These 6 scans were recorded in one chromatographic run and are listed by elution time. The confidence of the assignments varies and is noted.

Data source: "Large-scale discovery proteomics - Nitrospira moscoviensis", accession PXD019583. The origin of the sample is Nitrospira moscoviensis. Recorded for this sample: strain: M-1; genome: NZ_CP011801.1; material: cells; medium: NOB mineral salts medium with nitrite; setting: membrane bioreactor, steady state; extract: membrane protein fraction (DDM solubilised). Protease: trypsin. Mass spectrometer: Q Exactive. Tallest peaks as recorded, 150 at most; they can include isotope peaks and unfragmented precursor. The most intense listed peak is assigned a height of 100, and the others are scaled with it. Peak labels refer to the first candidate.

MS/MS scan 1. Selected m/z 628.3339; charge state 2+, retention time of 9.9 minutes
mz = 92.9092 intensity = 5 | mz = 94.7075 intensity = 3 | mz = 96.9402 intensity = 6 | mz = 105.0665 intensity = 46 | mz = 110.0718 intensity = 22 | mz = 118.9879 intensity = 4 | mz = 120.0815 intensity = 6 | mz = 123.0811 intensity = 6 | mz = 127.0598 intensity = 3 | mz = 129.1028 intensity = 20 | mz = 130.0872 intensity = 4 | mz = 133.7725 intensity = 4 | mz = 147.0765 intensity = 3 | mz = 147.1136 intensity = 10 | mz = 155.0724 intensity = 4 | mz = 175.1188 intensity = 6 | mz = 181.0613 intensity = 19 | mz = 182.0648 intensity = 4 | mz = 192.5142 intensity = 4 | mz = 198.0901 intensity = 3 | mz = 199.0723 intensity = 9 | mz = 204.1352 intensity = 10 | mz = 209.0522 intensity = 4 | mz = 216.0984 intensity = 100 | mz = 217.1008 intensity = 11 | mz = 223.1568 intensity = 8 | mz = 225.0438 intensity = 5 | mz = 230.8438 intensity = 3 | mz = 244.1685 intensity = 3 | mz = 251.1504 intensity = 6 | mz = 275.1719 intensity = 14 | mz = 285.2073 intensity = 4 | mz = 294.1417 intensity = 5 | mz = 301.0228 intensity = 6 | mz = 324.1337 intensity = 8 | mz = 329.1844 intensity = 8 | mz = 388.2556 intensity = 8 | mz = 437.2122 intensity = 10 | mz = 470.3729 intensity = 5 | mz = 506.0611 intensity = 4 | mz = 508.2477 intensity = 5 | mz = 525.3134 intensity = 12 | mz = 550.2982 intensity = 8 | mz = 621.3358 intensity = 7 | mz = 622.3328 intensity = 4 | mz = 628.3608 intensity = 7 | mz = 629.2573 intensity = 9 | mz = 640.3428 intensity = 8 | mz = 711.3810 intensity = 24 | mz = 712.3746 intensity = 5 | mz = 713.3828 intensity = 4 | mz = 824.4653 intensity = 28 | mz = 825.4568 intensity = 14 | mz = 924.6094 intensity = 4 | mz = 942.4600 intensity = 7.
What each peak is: no assignments
Peptide: no peptide assigned

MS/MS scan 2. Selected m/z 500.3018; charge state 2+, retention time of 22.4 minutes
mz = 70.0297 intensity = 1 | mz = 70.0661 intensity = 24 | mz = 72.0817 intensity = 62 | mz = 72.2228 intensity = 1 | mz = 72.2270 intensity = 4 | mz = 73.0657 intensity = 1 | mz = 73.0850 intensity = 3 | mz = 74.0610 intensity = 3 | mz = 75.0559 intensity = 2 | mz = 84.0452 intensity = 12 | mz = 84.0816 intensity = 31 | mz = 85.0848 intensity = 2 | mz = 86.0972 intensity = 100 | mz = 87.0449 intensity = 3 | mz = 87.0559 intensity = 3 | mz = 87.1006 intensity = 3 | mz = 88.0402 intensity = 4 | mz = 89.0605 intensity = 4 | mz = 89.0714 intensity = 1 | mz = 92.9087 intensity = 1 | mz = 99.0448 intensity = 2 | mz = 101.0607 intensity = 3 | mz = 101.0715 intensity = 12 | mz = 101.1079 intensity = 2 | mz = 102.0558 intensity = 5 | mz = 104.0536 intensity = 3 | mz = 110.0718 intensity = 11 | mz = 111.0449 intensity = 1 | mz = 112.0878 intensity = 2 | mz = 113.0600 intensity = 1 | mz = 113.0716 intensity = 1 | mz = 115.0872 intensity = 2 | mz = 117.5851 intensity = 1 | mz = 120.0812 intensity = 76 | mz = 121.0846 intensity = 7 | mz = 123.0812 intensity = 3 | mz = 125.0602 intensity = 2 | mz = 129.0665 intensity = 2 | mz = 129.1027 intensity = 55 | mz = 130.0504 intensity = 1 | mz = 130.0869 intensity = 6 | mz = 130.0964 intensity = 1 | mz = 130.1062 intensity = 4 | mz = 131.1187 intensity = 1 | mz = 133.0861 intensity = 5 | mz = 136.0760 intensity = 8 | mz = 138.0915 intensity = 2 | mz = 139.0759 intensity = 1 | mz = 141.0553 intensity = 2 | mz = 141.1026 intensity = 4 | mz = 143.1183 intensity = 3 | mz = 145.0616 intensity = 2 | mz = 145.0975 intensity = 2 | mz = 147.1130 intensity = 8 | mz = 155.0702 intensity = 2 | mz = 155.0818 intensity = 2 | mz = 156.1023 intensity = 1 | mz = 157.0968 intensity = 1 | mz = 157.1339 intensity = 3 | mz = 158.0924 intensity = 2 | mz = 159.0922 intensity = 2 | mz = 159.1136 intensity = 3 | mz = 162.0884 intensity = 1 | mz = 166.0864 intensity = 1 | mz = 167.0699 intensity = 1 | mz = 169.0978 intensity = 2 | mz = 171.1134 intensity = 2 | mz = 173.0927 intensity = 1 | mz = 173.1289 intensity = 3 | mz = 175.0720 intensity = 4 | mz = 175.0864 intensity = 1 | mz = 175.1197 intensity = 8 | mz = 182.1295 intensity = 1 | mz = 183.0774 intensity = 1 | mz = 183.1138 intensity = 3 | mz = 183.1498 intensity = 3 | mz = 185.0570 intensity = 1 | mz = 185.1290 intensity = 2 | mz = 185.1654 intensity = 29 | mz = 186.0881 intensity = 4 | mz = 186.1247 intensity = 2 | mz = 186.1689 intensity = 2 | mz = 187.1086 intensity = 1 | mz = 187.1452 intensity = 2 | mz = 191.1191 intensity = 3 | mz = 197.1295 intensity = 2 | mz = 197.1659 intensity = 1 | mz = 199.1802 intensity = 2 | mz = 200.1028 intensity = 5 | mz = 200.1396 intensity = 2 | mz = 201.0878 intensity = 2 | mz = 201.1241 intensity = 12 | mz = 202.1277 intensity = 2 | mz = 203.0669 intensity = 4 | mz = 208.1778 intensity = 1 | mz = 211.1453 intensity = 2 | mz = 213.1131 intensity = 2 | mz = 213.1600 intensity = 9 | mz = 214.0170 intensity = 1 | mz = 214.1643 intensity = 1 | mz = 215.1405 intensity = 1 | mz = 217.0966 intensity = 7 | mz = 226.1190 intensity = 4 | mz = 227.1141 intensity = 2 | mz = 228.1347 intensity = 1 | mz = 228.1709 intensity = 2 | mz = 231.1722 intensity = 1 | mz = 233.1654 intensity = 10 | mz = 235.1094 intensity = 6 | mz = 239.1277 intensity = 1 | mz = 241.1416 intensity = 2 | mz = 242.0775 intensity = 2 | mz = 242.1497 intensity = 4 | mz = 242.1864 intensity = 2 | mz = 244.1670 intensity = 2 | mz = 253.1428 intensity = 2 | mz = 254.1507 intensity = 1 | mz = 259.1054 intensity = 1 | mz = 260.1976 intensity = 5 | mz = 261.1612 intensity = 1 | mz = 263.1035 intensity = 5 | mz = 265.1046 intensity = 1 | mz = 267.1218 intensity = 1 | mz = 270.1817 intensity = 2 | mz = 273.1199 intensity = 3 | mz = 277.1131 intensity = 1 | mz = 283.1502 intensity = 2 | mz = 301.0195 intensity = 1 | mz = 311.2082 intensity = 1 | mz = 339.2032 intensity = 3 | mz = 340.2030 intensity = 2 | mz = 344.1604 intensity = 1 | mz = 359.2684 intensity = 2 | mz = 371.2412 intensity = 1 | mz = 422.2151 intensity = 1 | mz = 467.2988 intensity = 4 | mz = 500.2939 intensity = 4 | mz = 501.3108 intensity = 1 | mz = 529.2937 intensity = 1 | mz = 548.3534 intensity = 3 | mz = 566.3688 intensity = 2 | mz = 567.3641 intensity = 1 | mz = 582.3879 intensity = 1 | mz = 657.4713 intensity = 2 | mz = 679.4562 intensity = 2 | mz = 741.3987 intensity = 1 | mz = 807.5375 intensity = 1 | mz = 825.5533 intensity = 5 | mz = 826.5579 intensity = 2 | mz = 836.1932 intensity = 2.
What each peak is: no assignments
Peptide: none found

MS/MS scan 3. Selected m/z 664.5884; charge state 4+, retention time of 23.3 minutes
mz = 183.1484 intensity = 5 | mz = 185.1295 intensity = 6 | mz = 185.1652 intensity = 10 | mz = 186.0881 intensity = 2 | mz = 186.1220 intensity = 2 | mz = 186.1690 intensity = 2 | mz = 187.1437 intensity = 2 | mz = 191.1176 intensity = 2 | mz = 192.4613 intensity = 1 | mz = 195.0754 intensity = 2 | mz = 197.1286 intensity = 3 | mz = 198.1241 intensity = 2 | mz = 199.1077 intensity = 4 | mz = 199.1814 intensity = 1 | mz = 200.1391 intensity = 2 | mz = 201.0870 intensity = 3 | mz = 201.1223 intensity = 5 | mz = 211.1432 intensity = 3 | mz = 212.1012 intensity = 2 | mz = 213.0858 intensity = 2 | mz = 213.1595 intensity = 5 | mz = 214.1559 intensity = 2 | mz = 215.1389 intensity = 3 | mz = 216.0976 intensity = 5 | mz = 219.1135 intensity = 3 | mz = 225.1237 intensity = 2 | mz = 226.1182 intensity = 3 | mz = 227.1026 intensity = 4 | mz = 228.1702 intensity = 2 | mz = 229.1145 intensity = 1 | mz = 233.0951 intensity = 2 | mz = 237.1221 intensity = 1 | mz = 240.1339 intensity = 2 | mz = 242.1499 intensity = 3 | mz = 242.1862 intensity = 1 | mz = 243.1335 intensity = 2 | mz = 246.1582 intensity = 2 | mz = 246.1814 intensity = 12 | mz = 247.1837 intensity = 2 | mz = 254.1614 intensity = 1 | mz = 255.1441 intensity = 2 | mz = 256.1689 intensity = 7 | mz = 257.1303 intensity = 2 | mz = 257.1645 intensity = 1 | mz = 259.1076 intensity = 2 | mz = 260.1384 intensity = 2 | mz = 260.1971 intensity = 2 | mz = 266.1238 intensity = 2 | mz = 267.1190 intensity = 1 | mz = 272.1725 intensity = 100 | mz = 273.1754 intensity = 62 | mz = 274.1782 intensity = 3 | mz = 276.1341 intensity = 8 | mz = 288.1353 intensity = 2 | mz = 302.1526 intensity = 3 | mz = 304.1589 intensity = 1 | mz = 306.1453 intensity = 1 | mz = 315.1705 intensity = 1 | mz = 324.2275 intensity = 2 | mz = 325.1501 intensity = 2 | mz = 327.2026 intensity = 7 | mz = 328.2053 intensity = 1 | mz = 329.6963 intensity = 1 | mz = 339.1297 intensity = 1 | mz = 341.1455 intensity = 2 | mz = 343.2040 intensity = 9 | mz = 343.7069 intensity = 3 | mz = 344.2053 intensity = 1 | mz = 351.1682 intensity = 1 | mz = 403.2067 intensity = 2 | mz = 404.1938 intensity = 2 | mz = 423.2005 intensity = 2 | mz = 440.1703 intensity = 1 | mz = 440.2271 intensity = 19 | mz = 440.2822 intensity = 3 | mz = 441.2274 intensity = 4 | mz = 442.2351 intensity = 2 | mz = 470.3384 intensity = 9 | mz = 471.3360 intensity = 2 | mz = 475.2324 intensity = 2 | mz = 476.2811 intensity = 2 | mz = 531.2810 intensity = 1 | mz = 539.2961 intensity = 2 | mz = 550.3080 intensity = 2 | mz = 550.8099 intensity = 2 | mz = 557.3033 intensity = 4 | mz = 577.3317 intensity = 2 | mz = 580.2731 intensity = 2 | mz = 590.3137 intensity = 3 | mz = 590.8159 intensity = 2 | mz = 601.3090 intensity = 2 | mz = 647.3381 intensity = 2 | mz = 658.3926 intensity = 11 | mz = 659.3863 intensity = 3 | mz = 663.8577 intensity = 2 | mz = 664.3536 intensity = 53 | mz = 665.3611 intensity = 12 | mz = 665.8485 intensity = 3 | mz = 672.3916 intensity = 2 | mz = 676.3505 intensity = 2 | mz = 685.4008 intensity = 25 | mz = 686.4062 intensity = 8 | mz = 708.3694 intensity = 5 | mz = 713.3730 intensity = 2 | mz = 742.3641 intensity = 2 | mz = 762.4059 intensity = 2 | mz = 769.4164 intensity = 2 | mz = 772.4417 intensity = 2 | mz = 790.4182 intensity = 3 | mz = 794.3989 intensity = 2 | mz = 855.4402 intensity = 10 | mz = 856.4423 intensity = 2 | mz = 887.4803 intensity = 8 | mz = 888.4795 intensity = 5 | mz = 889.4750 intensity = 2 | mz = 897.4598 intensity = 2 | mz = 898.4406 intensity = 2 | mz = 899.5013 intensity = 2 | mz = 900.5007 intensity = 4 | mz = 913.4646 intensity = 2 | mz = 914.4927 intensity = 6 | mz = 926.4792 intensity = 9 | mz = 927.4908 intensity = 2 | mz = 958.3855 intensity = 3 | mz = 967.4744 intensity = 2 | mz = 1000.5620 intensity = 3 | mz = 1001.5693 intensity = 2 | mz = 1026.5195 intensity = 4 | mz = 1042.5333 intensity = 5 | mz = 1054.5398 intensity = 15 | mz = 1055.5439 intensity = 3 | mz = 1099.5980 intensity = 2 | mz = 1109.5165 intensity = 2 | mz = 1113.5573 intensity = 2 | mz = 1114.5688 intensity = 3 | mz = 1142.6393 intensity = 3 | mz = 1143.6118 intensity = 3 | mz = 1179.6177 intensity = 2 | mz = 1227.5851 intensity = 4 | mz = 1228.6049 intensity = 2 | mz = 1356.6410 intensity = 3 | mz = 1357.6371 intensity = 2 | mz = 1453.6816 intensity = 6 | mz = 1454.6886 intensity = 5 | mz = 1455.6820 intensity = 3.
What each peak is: no assignments
Peptide: unknown

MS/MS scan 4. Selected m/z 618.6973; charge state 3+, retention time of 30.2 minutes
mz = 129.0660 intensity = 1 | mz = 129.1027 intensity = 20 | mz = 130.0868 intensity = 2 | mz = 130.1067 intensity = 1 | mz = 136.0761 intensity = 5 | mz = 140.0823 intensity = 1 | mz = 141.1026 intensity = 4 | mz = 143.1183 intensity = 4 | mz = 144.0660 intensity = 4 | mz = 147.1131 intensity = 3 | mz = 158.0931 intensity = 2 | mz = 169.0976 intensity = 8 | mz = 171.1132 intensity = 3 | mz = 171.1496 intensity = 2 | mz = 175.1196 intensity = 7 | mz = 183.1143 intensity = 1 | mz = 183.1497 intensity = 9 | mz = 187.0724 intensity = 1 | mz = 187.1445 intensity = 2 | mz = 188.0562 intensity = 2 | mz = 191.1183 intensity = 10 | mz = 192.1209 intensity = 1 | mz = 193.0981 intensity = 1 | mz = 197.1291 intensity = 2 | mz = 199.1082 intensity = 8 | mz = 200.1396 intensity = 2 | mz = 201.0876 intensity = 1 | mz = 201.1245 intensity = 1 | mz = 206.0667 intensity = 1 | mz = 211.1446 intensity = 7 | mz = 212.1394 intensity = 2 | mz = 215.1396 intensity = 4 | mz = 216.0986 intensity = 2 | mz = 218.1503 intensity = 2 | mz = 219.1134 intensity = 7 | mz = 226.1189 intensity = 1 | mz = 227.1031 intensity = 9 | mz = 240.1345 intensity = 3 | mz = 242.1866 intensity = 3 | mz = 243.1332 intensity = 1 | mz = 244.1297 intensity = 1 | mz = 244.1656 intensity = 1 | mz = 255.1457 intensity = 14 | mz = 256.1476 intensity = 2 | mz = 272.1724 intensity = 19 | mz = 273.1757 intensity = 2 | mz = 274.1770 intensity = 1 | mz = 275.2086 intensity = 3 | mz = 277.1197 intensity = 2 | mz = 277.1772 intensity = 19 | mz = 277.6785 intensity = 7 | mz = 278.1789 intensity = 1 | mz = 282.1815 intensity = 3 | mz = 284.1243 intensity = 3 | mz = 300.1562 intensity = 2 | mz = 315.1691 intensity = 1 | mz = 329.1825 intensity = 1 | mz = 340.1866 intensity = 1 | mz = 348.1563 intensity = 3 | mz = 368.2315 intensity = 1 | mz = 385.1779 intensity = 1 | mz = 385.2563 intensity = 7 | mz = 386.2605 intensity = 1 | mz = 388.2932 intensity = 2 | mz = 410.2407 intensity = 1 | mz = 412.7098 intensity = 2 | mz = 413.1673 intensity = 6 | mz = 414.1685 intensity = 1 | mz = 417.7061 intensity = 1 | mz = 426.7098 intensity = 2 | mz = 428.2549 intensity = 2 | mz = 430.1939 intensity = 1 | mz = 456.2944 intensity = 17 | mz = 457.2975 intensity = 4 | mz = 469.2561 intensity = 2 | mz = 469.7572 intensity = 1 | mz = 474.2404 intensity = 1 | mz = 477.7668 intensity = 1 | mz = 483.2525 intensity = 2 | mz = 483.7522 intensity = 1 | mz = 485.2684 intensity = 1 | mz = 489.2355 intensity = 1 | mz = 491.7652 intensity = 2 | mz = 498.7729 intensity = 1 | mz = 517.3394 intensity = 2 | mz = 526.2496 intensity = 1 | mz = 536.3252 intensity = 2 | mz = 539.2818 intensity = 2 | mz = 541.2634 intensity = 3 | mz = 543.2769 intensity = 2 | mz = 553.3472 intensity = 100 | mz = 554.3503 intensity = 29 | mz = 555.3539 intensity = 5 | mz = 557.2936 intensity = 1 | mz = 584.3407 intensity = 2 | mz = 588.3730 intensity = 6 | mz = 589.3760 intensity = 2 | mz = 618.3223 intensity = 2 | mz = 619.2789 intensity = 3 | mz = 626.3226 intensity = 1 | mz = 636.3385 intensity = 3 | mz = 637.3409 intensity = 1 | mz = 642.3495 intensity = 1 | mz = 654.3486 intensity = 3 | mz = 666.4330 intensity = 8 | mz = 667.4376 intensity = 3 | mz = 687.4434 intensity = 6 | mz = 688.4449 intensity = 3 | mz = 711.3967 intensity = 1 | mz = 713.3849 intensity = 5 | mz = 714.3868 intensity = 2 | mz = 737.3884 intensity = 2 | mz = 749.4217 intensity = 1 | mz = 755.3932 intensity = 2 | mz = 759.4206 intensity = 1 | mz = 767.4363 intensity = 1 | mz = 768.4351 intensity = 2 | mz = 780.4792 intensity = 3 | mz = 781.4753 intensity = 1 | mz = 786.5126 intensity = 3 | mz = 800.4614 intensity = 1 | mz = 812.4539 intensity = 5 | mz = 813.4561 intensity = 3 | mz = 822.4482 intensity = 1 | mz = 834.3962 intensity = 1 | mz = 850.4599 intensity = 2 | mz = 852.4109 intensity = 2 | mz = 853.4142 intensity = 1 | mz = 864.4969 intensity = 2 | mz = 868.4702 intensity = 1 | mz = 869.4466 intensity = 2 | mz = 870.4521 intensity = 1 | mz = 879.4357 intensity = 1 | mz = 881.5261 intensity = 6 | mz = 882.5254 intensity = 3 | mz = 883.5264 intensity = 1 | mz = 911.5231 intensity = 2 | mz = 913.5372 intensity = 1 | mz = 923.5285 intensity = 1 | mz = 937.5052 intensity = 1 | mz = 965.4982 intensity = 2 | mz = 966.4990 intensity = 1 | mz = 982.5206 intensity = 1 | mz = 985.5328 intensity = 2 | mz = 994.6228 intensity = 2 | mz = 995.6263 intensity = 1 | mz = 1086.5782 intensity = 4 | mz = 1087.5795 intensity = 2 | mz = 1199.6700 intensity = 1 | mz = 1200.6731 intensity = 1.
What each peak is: no assignments
Peptide: unknown

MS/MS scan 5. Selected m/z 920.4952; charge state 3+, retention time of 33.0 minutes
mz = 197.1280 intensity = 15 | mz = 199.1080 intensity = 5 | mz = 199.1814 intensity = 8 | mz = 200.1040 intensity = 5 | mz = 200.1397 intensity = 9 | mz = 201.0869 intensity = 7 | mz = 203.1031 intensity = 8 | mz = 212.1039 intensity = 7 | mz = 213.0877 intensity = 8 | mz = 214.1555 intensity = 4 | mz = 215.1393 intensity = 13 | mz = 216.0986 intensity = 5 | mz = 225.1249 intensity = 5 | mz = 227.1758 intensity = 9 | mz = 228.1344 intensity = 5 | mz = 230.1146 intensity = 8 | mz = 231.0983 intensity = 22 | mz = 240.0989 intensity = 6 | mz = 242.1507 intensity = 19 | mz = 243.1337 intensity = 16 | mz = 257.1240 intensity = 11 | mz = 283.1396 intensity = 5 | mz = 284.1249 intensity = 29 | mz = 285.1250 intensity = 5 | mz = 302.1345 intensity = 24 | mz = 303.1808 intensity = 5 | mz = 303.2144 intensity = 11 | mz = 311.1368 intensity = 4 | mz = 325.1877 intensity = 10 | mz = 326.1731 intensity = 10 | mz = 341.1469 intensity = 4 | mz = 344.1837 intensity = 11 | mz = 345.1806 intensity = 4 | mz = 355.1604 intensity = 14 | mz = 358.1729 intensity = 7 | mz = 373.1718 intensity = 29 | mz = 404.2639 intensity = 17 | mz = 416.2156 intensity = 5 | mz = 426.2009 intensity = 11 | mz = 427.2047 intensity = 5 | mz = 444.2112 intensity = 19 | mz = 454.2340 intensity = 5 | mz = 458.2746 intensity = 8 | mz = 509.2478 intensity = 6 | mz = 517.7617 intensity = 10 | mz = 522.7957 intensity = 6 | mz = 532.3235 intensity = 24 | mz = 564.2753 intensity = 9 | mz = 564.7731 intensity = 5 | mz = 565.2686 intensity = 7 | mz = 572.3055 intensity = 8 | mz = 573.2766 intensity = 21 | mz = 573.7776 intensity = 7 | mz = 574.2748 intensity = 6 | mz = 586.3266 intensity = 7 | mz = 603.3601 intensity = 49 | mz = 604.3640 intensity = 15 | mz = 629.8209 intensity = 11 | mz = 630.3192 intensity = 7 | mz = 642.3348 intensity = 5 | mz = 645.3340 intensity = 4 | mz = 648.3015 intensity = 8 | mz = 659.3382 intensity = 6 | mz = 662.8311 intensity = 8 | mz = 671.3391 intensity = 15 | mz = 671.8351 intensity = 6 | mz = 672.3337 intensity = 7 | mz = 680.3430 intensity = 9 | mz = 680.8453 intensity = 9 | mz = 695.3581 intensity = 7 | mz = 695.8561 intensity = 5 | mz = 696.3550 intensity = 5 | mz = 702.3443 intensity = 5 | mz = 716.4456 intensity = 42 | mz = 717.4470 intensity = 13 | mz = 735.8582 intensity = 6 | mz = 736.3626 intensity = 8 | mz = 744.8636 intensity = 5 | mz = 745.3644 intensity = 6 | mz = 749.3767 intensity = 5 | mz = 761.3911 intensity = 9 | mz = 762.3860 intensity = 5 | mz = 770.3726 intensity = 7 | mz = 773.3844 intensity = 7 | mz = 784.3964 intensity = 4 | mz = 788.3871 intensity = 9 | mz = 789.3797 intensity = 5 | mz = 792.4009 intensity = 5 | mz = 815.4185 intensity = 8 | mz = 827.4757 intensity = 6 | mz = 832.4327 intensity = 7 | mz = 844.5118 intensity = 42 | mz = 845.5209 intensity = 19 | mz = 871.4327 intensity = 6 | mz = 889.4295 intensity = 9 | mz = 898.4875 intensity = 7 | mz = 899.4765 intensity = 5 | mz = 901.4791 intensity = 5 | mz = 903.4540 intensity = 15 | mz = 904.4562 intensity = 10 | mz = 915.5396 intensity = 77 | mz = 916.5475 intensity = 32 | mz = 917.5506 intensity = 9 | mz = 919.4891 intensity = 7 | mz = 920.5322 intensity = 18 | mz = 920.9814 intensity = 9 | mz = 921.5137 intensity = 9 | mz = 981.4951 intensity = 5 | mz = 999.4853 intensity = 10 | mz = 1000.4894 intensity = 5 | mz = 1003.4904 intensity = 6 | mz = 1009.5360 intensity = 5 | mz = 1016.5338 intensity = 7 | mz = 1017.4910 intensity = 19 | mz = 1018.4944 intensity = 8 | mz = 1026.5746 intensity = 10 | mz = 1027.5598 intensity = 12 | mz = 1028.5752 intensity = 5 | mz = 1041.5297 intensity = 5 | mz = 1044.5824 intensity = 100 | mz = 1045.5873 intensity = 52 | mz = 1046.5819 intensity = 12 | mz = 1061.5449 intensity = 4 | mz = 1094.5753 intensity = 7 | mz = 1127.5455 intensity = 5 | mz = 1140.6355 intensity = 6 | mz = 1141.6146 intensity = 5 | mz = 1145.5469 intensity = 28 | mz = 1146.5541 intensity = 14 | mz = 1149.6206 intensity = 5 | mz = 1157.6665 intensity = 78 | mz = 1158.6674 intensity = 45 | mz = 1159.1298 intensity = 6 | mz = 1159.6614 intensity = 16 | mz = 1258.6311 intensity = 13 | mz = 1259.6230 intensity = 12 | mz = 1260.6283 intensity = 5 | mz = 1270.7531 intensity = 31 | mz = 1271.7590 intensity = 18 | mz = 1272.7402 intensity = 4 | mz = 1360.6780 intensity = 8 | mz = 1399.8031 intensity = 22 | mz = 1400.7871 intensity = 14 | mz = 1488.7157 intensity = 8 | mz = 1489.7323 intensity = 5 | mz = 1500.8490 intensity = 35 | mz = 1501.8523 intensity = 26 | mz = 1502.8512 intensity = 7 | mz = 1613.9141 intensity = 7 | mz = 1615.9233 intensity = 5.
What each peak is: no assignments
Peptide: no reliable match

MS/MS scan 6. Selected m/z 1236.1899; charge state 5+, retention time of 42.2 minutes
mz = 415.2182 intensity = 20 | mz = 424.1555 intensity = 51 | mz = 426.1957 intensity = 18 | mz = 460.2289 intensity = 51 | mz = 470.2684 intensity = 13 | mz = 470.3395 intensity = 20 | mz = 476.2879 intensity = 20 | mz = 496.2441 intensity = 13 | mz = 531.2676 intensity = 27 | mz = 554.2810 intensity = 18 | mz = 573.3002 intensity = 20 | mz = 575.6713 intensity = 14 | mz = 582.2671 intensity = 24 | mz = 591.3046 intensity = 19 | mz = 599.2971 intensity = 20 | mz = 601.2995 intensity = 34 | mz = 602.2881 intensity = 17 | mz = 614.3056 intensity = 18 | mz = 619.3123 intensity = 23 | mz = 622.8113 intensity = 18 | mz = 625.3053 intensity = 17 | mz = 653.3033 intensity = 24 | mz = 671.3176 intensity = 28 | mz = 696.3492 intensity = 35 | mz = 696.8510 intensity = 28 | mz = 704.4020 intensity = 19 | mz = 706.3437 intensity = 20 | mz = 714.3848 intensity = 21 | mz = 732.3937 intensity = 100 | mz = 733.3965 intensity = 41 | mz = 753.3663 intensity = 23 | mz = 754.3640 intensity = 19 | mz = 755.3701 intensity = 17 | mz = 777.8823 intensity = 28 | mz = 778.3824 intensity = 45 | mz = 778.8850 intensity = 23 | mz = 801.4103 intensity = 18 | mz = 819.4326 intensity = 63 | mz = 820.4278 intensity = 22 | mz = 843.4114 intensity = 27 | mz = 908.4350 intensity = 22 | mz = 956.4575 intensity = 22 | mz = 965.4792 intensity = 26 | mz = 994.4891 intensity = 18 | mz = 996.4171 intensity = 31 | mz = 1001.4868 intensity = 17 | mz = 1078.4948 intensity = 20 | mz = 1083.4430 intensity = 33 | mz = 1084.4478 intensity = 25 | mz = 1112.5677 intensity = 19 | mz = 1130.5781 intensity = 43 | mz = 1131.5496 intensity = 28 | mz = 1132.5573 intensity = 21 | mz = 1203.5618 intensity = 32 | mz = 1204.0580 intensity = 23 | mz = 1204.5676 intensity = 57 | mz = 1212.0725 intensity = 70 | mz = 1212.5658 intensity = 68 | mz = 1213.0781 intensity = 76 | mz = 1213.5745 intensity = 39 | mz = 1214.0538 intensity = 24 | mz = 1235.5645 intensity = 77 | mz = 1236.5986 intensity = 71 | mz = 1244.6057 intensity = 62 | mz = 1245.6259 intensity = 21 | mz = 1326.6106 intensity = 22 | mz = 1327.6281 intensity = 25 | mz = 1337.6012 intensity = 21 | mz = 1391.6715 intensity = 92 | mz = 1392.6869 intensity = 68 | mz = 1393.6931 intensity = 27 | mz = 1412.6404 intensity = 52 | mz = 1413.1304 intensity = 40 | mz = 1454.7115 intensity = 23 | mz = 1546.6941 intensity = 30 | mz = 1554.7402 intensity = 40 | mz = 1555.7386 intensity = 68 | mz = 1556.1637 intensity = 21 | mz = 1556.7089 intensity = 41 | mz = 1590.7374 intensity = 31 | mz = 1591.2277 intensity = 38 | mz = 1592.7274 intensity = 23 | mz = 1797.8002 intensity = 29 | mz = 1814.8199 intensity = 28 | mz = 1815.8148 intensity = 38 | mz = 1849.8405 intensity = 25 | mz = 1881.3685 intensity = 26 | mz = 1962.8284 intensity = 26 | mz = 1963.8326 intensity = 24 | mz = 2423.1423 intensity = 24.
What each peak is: no assignments
Peptide: no peptide assigned